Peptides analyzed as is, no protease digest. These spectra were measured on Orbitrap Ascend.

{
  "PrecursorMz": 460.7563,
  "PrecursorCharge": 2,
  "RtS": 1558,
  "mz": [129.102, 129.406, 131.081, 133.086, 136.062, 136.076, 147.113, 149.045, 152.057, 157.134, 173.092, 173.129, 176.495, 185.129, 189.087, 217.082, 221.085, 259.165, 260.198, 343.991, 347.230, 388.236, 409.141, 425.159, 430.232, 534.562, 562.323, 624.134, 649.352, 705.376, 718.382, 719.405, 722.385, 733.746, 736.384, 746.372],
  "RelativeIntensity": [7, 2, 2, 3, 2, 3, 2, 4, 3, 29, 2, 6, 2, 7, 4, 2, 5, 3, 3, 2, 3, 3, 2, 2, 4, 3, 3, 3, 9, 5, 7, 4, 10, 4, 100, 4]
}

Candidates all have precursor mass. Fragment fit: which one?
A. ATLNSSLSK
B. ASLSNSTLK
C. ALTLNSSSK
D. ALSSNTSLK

Answer: D (ALSSNTSLK). Per candidate, the matched b and y ions number 3 for A, 4 for B, 3 for C and 7 for D.

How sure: near certain
Fragment annotation:
  129.102 y1-H2O
  147.113 y1
  157.134 a2
  185.129 b2
  189.087 int TS
  260.198 y2
  347.230 y3
  562.323 y5
  649.352 y6
  736.384 y7